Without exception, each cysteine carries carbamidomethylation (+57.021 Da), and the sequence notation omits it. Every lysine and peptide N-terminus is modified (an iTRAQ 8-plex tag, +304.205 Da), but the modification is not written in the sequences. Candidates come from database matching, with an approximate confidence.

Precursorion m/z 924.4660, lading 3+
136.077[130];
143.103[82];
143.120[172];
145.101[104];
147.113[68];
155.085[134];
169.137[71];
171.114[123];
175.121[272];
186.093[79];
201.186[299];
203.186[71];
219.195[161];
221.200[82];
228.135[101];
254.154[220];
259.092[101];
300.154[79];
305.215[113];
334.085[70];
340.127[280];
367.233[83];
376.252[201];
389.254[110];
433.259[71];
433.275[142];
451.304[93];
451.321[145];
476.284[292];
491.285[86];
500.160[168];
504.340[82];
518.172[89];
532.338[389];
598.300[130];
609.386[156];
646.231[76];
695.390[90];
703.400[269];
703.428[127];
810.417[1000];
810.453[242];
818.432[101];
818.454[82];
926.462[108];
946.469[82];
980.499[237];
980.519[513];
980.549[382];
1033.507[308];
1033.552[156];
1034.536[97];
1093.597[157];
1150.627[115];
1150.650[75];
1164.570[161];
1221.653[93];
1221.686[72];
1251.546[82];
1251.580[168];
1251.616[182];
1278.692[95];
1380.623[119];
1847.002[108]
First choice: AGVYDIGIGAGLESMSQDNISTIR
ID confidence: 99%
Mods: only the fixed ones
Chemical formula: C111[13C]7H195N32[15N]O41S
Explained intensity: 47%
Marked peaks:
* 136.077 = Imm-Y
* 171.114 = int IG
* 175.121 = y1
* 228.135 = int NI
* 300.154 = int GLE
* 305.215 = intact tag
* 376.252 = b1
* 389.254 = y3
* 433.275 = b2
* 476.284 = y4
* 504.340 = a3
* 532.338 = b3
* 695.390 = b4
* 703.400 = y6
* 810.417 = b5
* 818.432 = y7
* 980.549 = b7
* 1033.507 = y9
* 1150.650 = b9
* 1164.570 = y10
* 1221.686 = b10
* 1251.616 = y11
* 1278.692 = b11
* 1380.623 = y12

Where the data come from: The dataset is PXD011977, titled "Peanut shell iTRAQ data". Source species: Arachis hypogaea. The sample: run type: fraction series; material: shell; extract: high-pH reversed-phase peptide fraction; itraq channels: mixed treatment conditions. Protease: trypsin. Instrument: TripleTOF 5600.